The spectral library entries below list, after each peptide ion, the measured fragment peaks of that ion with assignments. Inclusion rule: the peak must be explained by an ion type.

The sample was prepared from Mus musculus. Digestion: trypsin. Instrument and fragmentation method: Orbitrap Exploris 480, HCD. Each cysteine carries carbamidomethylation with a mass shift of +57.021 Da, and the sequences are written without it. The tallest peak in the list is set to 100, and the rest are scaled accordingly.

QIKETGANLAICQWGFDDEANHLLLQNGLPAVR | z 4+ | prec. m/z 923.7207
- 1444.8478=13% <y13>
- 1333.6700=15% <y23^2>
- 1330.7974=26% <y12>
- 1277.1310=30% <y22^2>
- 1268.6080=16% <y22-NH3^2>
- 1193.7391=45% <y11>
- 1188.5956=36% <y32^3>
- 1181.5537=20% <b21^2>
- 1139.6499=17% <b11>
- 1133.0801=62% <y20^2>
- 1124.5643=25% <y20-NH3^2>
- 1122.6172=14% <b11-NH3>
- 1080.6550=79% <y10>
- 1040.0380=100% <y19^2>
- 1031.5303=18% <y28^3>
- 1026.5620=46% <b10>
- 1011.5166=25% <y18^2>
- 1009.5366=27% <b10-NH3>
- 1008.5503=17% <b10-H2O>
- 967.5687=66% <y9>
- 938.4897=28% <b9-NH3>
- 937.9882=18% <y17^2>
- 880.4761=20% <y16^2>
- 854.4841=63% <y8>
- 842.4367=49% <b8>
- 825.4155=27% <b8-NH3>
- 726.4265=44% <y7>
- 612.3846=28% <y6>
- 513.7823=36% <b10^2>
- 505.2760=22% <b10-NH3^2>
- 504.7786=13% <b10-H2O^2>
- 482.2647=14% <b4-NH3>
- 478.2636=53% <b9^2>
- 469.7525=23% <b9-NH3^2>
- 469.2585=19% <b9-H2O^2>
- 442.2769=93% <y4>
- 425.2506=17% <y4-NH3>
- 421.7219=49% <b8^2>
- 413.2093=24% <b8-NH3^2>
- 412.7171=22% <b8-H2O^2>
- 289.0962=58% <internal-CQ>
- 274.1214=15% <internal-IC>
- 242.1496=17% <b2>
- 214.1546=18% <a2>
- 175.1188=45% <y1>
- 159.0915=49% <W immonium>
- 133.0429=31% <C(cam) immonium>
- 120.0808=29% <F immonium>
- 110.0711=28% <H immonium>
Confidence: firm